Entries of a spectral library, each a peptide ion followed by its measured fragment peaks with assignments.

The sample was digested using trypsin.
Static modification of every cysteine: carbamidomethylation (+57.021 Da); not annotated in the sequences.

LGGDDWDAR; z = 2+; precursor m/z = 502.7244
110.07/6
115.09/7
120.08/20
129.10/23
130.09/9
136.08/18
143.12/15 "a2"
147.11/8
157.13/9
158.09/9 "y1-NH3"
159.08/6
159.09/7 "immonium W"
169.13/9
171.11/26 "b2"
175.12/40 "y1"
183.11/7
185.13/10
185.16/8
187.14/5
197.13/8
199.18/9
201.12/7
213.16/5
215.14/8
221.09/6
227.17/5
246.16/57 "y2"
294.18/5
299.06/7
361.18/8 "y3"
531.31/5
547.26/31 "y4"
662.29/26 "y5"
711.45/6
777.31/9 "y6"
779.36/11
834.33/30 "y7"
874.33/5 "y8-NH3"
891.36/100 "y8"
891.46/5
Reliability: 0.99

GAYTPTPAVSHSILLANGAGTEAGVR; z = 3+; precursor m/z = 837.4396
101.07/9 "a2"
129.07/6 "b2"
136.08/100 "immonium Y"
169.10/7 "PA internal"
175.12/12 "y1"
185.09/6
199.11/10 "TP internal"
219.74/25
237.12/17 "YT-CO internal"
247.11/9 "YT-H2O internal"
265.12/25 "YT internal"
268.16/9 "PAV internal"
292.13/30 "b3"
347.17/7
348.15/7
365.18/7 "a4"
393.18/32 "b4"
402.24/11 "y4"
553.30/6
576.27/8 "b12-H2O++"
689.35/35 "y7"
760.39/11 "y8"
805.46/9
817.41/30 "y9"
890.47/7
931.46/38 "y10"
952.01/9 "y20-NH3++"
960.52/30 "y20++"
963.51/7
1002.49/40 "y11"
1016.03/6
1050.56/14 "y22-H2O++"
1059.56/34 "y22++"
1062.58/6
1110.59/9
1115.58/22 "y12"
1228.66/24 "y13"
1428.77/12 "y15"
1566.82/7
1652.85/12 "y17"
Reliability: 0.99

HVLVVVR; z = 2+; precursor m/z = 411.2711
101.07/3
110.07/74 "immonium H"
120.08/26
129.10/14
130.09/5
136.08/16
138.07/5
143.12/13
147.11/5
157.10/6
158.09/6 "y1-NH3"
164.12/10
165.10/4
169.10/6
171.11/8
175.12/33 "y1"
185.17/4 "VL-CO internal"
187.14/4
199.14/4 "VV internal"
199.18/4
205.10/4
209.14/78 "a2"
213.16/6 "VL internal"
219.88/11
219.89/4
237.13/36 "b2"
257.16/10 "y2-NH3"
298.14/5
312.23/7 "VLV internal"
332.21/6 "b3-H2O"
356.23/6 "y3-NH3"
449.29/3 "b4"
472.32/13 "y4"
551.29/6
585.41/100 "y5"
588.34/6
594.29/5
608.31/3
650.36/7
684.48/39 "y6"
Reliability: 0.99